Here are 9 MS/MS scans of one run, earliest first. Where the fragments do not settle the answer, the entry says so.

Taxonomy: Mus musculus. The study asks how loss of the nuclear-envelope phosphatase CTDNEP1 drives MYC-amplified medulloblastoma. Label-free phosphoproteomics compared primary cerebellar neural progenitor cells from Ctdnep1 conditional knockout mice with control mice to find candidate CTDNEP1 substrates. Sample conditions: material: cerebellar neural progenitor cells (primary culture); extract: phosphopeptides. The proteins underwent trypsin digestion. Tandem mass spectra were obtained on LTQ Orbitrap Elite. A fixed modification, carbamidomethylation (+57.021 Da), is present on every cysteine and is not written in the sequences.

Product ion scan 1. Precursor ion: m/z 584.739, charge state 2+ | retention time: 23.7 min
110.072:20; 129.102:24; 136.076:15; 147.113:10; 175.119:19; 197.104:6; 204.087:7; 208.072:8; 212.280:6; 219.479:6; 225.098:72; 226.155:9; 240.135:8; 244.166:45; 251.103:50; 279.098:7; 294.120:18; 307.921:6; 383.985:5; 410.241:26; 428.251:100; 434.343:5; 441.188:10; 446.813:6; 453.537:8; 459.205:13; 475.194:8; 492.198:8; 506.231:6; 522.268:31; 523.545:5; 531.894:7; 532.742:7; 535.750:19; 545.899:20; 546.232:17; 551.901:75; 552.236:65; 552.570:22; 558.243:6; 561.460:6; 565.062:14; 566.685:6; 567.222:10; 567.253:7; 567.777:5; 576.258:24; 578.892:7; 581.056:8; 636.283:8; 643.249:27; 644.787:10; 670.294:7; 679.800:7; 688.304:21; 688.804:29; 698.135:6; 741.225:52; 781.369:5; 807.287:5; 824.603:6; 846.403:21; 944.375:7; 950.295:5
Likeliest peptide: SHS(ph)FSDPSPK [likely] or SHSFS(ph)DPSPK [long shot]
Too few site-determining ions to place the modification firmly.
Ions assigned under the best match:
110.072: imm H
129.102: y(1)-H2O
147.113: y(1)
197.104: a(2)
225.098: b(2)
226.155: y(2)-H2O
244.166: y(2)
294.120: b(3)-H3PO4
410.241: y(4)-H2O
428.251: y(4)
441.188: b(4)-H3PO4
535.750: p-H3PO4++
643.249: b(6)-H3PO4
741.225: b(6)
846.403: y(8)-H3PO4
944.375: y(8)

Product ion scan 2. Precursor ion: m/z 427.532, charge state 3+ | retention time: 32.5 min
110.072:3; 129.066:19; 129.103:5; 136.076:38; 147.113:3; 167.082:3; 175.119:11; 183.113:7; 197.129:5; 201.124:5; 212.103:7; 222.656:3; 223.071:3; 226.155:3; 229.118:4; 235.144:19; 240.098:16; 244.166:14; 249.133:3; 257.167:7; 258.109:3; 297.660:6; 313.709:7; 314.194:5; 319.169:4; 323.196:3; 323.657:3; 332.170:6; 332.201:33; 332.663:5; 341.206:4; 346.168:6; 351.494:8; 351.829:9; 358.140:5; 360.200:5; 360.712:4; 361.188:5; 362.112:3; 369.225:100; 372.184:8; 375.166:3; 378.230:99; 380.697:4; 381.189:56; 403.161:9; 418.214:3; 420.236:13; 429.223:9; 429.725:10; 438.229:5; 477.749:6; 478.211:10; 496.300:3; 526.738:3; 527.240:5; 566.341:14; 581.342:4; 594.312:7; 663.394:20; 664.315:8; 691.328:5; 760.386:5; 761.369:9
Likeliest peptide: LDPPPS(ph)PHANR [very likely]
Theoretical neutral mass: 1279.5711 Da
Ions assigned:
110.072: imm H
175.119: y(1)
201.124: a(2)
229.118: b(2)
249.133: y(4)++
297.660: y(5)++
332.170: y(6)-H3PO4++
351.494: y(9)+++
351.829: y(9)+++ iso1
360.200: y(3)
380.697: y(7)-H3PO4++
429.223: y(8)-H3PO4++
429.725: y(8)-H3PO4++ iso1
477.749: y(9)-H3PO4++
478.211: y(8)++
526.738: y(9)++
527.240: y(9)++ iso1
594.312: y(5)
760.386: y(7)-H3PO4

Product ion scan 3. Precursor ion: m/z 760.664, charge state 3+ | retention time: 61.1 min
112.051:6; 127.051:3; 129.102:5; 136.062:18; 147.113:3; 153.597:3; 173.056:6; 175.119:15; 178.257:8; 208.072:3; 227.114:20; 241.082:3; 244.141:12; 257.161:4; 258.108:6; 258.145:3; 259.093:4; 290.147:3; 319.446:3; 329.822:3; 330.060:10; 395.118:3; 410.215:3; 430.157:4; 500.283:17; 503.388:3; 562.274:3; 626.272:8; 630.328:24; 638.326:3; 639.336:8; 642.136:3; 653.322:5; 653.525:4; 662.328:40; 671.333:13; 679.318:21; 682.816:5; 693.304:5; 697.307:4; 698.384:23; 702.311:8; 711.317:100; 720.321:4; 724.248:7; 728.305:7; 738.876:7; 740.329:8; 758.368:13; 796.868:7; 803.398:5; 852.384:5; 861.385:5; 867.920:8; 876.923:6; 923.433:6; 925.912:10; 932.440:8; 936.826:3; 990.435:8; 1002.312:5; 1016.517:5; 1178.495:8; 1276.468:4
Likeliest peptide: GDQEEELDRPVSS(ph)PGEAEQK [likely] or GDQEEELDRPVS(ph)SPGEAEQK [long shot]
Too few site-determining ions to place the modification firmly.
Ions assigned under the best match:
129.102: y(1)-H2O
147.113: y(1)
173.056: b(2)
257.161: y(2)-H2O
258.145: y(2)-NH3
430.157: b(4)
682.816: y(12)++
740.329: y(13)++
758.368: y(7)
796.868: y(14)++
852.384: y(15)-H2O++
861.385: y(15)++
876.923: y(16)-H3PO4++
925.912: y(16)++
990.435: y(17)++

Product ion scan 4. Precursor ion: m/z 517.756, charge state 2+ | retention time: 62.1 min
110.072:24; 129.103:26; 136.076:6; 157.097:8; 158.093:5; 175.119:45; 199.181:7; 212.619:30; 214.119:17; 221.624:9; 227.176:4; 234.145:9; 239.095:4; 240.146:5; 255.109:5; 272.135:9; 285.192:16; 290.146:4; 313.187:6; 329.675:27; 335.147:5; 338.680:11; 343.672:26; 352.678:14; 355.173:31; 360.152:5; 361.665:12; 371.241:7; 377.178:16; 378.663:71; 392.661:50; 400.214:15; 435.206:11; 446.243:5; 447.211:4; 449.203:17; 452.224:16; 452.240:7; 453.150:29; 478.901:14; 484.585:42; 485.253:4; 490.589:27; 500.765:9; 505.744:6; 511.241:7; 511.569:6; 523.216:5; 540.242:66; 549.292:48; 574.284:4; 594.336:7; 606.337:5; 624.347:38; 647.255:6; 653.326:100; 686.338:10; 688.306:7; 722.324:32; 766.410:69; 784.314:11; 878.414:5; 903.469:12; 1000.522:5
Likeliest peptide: GVGVPSS(ph)PVR [likely] or GVGVPS(ph)SPVR [long shot]
Too few site-determining ions to place the modification firmly.
Ions assigned under the best match:
129.103: a(2)
157.097: b(2)
158.093: y(1)-NH3
175.119: y(1)
214.119: b(3)
285.192: a(4)
313.187: b(4)
361.665: y(6)++
371.241: y(3)
624.347: y(6)-H3PO4
722.324: y(6)
878.414: y(8)

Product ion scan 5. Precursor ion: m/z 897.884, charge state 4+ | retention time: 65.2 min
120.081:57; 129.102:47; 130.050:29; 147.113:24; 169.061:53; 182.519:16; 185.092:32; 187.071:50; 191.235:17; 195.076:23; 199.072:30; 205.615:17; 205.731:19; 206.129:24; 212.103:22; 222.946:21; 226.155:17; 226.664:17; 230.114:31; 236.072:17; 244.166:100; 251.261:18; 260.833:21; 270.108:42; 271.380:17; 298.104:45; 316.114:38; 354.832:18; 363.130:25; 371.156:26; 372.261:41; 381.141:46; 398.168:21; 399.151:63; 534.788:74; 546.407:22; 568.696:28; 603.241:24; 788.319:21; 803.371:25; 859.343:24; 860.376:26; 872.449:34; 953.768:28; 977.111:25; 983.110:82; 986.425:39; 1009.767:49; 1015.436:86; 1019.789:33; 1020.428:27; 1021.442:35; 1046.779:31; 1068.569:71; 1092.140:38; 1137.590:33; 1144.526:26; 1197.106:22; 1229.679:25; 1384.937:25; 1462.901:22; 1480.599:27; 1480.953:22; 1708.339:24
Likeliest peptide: EGETQSGTFEHESQSDFQNSQS(ph)PVQEQDKPK [likely] or EGETQSGTFEHESQSDFQNS(ph)QSPVQEQDKPK [long shot]
Too few site-determining ions to place the modification firmly.
Ions assigned under the best match:
120.081: imm F
129.102: y(1)-H2O
147.113: y(1)
169.061: b(2)-H2O
187.071: b(2)
212.103: int. TQ-H2O
226.155: y(2)-H2O
230.114: int. TQ
244.166: y(2)
298.104: b(3)-H2O
316.114: b(3)
372.261: y(3)
399.151: b(4)-H2O
534.788: y(9)++
872.449: y(7)
986.425: y(25)+++
1015.436: y(26)+++
1021.442: y(17)++
1068.569: y(9)
1137.590: y(10)-H3PO4
1144.526: y(20)-H3PO4++

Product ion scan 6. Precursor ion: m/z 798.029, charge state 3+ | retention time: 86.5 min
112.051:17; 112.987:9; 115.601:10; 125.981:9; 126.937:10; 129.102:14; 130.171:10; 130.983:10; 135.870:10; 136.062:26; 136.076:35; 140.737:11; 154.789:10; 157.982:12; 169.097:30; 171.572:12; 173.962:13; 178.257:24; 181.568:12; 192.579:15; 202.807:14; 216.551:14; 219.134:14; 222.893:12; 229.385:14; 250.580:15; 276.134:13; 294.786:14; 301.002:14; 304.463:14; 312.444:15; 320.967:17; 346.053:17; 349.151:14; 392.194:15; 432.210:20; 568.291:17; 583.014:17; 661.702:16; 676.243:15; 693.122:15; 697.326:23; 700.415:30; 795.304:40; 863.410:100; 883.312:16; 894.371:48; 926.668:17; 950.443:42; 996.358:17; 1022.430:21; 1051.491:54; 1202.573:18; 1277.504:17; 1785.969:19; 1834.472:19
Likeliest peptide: RQDS(ph)DLVQYGVTSPSSAEASSK [very likely]
Theoretical neutral mass: 2391.0591 Da
Ions assigned:
129.102: y(1)-H2O
136.076: imm Y
349.151: int. QYG
432.210: y(9)++
697.326: b(6)-H3PO4
795.304: b(6)
863.410: y(9)
894.371: b(7)
950.443: y(10)
1022.430: b(8)
1051.491: y(11)

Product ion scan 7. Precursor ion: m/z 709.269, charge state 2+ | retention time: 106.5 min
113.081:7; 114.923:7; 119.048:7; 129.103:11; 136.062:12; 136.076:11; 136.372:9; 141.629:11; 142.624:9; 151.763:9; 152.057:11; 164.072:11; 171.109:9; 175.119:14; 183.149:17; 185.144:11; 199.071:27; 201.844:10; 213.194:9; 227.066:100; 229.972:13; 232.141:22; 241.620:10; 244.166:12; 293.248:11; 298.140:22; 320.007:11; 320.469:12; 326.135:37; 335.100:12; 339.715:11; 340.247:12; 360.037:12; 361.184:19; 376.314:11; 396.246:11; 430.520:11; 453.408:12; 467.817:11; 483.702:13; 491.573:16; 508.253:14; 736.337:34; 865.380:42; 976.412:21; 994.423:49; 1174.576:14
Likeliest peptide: (ac)-S(ph)DVEENNFEGR [near certain]
Theoretical neutral mass: 1416.5195 Da
Ions assigned:
175.119: y(1)
227.066: b(2)-H3PO4
232.141: y(2)
326.135: b(3)-H3PO4
361.184: y(3)
508.253: y(4)
736.337: y(6)
865.380: y(7)
976.412: y(8)-H2O
994.423: y(8)

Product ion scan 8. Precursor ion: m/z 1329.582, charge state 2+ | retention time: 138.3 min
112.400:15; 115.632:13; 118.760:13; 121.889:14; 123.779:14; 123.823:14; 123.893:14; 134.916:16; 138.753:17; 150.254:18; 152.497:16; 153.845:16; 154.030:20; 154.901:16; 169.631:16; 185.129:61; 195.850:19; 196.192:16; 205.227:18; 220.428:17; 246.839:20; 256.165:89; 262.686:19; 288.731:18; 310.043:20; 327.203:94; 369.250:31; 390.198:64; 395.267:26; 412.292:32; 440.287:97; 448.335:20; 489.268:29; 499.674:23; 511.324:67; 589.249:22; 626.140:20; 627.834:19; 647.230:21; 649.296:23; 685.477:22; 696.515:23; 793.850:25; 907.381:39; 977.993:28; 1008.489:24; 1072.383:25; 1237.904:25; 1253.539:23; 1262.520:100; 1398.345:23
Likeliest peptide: LAALALASSENSST(ph)PEECEEVNEK [long shot] or LAALALASSENSS(ph)TPEECEEVNEK [long shot] or LAALALASSENS(ph)STPEECEEVNEK [long shot] or LAALALASS(ph)ENSSTPEECEEVNEK [long shot]
Too few site-determining ions to place the modification firmly.
Ions assigned under the best match:
185.129: b(2)
256.165: b(3)
327.203: int. AALA
369.250: b(4)
390.198: y(3)
412.292: a(5)
440.287: b(5)
489.268: y(4)
907.381: y(7)
1262.520: y(10)

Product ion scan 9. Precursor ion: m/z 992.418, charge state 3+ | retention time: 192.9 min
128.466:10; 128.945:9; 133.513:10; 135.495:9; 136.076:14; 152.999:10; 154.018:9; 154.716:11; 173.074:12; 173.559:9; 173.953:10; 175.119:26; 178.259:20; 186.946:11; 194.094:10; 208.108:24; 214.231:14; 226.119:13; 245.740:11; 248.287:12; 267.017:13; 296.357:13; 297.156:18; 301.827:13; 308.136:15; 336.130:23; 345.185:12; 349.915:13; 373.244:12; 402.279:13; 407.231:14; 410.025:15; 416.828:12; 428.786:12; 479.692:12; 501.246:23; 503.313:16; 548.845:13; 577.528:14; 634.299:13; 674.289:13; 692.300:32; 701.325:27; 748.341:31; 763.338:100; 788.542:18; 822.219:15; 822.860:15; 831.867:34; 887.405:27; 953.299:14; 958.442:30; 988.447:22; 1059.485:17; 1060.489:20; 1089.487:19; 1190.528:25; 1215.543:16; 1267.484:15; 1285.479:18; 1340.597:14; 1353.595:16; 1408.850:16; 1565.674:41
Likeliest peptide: (pyro)-QSHPTSAAPQASS(ph)PPDYTMAWAEYYR [likely] or (pyro)-QSHPTSAAPQAS(ph)SPPDYTMAWAEYYR [long shot]
Too few site-determining ions to place the modification firmly.
Ions assigned under the best match:
136.076: imm Y
175.119: y(1)
226.119: int. PQ
297.156: int. APQ
308.136: a(3)
336.130: b(3)
501.246: y(3)
674.289: b(7)-H2O
692.300: b(7)
701.325: y(5)
763.338: b(8)
822.860: y(13)-H2O++
831.867: y(13)++
887.405: y(6)
958.442: y(7)
988.447: b(10)
1059.485: b(11)
1060.489: b(11) iso1
1089.487: y(8)
1190.528: y(9)
1215.543: b(13)-H3PO4
1353.595: y(10)
1565.674: y(12)